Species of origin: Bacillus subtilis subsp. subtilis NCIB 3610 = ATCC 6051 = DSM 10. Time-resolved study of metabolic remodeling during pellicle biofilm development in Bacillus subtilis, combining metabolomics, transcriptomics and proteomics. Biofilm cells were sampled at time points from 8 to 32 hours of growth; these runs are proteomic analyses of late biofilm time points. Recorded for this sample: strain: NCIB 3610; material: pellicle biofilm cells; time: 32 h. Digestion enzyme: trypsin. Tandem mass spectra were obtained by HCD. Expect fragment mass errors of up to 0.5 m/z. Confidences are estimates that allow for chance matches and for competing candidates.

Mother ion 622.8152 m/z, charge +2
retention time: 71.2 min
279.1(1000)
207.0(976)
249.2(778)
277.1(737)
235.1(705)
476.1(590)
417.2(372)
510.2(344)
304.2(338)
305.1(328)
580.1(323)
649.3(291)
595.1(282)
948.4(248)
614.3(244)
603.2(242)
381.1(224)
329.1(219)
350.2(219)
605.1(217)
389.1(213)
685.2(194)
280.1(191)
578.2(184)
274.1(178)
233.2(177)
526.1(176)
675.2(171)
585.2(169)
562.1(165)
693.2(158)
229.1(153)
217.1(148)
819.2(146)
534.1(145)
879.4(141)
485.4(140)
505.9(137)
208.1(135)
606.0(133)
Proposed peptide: YLSTDLWSFI
Match confidence: 0.98
Chemical formula: C61H85N11O17 | Theoretical neutral mass: 1243.6125 Da | Share of listed intensity explained: 31% | Bonds covered: 5 of 9 | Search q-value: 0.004 | From protein: Probable cysteine synthase (ytkP, O34476) | Stretches of unproven order: Y1-L2, S3-D5, F9-I10
Marked peaks: 279.1 is y2 | 249.2 is a2 | 277.1 is b2 | 580.1 is b5 | 948.4 is b8-H2O | 675.2 is b6-H2O | 562.1 is b5-H2O | 693.2 is b6 | 879.4 is b7